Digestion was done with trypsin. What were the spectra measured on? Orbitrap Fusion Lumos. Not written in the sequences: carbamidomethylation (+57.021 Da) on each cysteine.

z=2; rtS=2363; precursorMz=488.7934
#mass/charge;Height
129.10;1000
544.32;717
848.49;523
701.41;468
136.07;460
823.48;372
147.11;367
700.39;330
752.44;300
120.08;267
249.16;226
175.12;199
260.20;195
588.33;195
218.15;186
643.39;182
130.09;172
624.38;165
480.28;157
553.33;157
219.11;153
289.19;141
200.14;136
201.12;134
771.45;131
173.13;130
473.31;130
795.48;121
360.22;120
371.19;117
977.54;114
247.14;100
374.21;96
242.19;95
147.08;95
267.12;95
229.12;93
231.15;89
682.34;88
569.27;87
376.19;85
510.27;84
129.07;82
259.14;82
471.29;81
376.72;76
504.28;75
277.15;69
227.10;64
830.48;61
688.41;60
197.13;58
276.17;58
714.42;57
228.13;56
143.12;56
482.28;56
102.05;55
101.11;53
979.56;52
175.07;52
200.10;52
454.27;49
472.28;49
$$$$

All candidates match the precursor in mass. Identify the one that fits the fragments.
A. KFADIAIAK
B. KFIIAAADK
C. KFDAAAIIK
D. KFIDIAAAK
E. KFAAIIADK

Select D (KFIDIAAAK).

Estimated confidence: 99%
Ions assigned:
147.11 → y1+
218.15 → y2+
289.19 → y3+
360.22 → y4+
473.31 → y5+
588.33 → y6+
701.41 → y7+
848.49 → y8+
276.17 → b2+
504.28 → b4+
688.41 → b6+
830.48 → b8+
129.10 → y1-H2O+
130.09 → y1-NH3+
200.14 → y2-H2O+
201.12 → y2-NH3+
259.14 → b2-NH3+
101.11 → a1+
480.28 → parent-NH3++
371.19 → DIAA internal
376.19 → FID internal
120.08 → immonium F
Likely also present: TRPVVAAGAVGLAQR, 3+, precursor 489.29. Ions: y1+ 175.12, y3+ 374.21, b4+ 454.27, y5+ 544.32, b6+ 624.38, y6+ 643.39, y7+ 714.42, b8+ 752.44, y8+ 771.45, b9+ 823.48, b11+ 979.56